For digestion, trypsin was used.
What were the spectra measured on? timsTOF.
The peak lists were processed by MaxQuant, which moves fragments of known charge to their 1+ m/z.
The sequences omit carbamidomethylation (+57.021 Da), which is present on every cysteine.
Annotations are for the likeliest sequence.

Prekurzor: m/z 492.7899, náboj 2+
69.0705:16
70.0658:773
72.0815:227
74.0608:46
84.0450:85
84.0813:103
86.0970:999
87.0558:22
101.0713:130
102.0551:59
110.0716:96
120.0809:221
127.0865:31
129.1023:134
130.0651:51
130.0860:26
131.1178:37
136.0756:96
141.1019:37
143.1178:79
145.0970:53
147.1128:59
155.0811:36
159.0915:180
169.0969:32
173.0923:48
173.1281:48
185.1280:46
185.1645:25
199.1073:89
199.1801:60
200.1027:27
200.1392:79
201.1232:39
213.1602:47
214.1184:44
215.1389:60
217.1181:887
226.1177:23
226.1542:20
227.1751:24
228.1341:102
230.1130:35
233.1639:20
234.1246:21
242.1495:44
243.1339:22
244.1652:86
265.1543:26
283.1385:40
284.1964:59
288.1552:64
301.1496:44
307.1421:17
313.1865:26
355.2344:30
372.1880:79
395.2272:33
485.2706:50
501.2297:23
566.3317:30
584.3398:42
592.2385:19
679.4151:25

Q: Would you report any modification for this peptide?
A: No, nothing to report.

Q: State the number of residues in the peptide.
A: A total of 10 residues.

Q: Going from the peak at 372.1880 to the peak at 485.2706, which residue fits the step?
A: Observed difference: 113.0826. Matching residue: leucine or isoleucine (L/I). Residue mass: 113.0841.

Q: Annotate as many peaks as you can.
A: 86.0970: Imm-L/I | 217.1181: y_2 | 70.0658: Imm-P | 72.0815: Imm-V | 101.0713: Imm-Q | 199.1073: y_2-H2O | 84.0450: Imm-Q-NH3 | 372.1880: b_4 | 288.1552: y_3 | 284.1964: internal-ALV | 102.0551: y_1-H2O | 145.0970: a_2 | 485.2706: b_5 | 173.0923: b_2 | 213.1602: internal-LV | 74.0608: Imm-T | 185.1280: internal-AL | 301.1496: b_3 | 584.3398: b_6 | 283.1385: b_3-H2O | 141.1019: internal-AP-CO | 155.0811: b_2-H2O | 230.1130: internal-TQ | 169.0969: internal-AP | 566.3317: b_6-H2O | 200.1027: internal-QA | 313.1865: internal-QAL | 185.1645: internal-LV-CO | 679.4151: b_7-H2O

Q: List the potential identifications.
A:
1. ATQALVLAPT 0.99

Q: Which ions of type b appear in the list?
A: b2, b3, b4, b5 and b6.

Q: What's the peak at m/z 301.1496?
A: Peak at m/z 301.1496, assigned b_3: the first 3 residues (ATQ), charge 1+.